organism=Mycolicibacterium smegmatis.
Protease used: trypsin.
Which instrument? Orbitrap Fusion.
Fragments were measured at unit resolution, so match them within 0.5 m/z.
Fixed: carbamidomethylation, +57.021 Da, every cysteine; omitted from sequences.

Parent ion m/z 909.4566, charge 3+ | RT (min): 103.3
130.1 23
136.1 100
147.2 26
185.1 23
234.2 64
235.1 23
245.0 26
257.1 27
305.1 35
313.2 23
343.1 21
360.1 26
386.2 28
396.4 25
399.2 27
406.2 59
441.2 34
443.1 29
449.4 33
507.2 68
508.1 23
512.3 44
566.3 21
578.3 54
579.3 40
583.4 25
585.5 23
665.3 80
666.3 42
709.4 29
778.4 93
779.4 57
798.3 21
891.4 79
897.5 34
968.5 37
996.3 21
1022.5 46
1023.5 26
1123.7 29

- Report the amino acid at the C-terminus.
  Lysine, symbol K.

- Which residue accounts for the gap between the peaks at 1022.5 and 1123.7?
  Subtraction gives 101.2, which matches the residue mass of threonine (T) (101.0).

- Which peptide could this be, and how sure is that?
  1. LAQQAAGSAVAYLDDETMLLSATTASK (99%)

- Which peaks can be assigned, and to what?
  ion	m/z
y1	147.2
y2	234.2
y3	305.1
y4	406.2
y5	507.2
y6	578.3
y7	665.3
y8	778.4
y9	891.4
y10	1022.5
y11	1123.7
b2	185.1
b3	313.2
b4	441.2
b5	512.3
b6	583.4
b10	897.5
b10^2	449.4
b11	968.5
y1-17	130.1
b8-18	709.4
b6-17 or b12^2	566.3
b9 or y15^2	798.3
imm Y	136.1
y5 iso1	508.1
y7 iso1	666.3
y8 iso1	779.4
y10 iso1	1023.5

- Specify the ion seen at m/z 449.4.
  m/z 449.4 corresponds to b10^2, i.e. the first 10 residues (LAQQAAGSAV), charge 2+.